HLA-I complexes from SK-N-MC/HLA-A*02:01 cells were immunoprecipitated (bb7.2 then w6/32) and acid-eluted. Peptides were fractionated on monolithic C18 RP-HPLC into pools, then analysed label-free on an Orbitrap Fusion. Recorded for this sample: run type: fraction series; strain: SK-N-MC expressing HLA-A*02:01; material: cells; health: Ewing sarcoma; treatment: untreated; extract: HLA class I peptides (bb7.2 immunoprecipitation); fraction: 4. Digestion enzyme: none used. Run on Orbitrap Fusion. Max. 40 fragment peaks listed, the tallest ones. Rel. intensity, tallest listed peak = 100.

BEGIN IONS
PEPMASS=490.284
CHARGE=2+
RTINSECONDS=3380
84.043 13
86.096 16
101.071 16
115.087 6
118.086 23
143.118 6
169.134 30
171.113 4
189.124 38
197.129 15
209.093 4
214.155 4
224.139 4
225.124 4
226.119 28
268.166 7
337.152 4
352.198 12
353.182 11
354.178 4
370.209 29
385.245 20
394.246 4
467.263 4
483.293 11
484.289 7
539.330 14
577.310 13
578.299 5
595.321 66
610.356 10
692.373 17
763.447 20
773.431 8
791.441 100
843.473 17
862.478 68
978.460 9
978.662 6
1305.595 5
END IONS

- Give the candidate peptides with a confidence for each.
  {"QLQPQPVAV": "very strong"}

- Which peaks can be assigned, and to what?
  [(84.043, "Q-NH3 immonium"), (86.096, "L/I immonium"), (101.071, "a_1+"), (118.086, "y_1+"), (169.134, "PV-CO internal"), (171.113, "y_2-H2O+"), (189.124, "y_2+"), (197.129, "PV internal"), (214.155, "a_2+"), (224.139, "b_2-H2O+"), (225.124, "b_2-NH3+"), (226.119, "QP internal"), (268.166, "PVA internal"), (352.198, "b_3-H2O+"), (353.182, "b_3-NH3+"), (354.178, "QPQ internal"), (370.209, "b_3+"), (385.245, "y_4+"), (467.263, "b_4+"), (577.310, "b_5-H2O+"), (578.299, "b_5-NH3+"), (595.321, "b_5+"), (610.356, "y_6+"), (692.373, "b_6+"), (763.447, "a_7+"), (773.431, "b_7-H2O+"), (791.441, "b_7+"), (862.478, "b_8+")]

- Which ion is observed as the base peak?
  m/z 791.441 is due to b_7+, that is, the first 7 residues (QLQPQPV), charge 1+.

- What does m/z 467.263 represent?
  m/z 467.263 corresponds to b_4+, i.e. the first 4 residues (QLQP), charge 1+.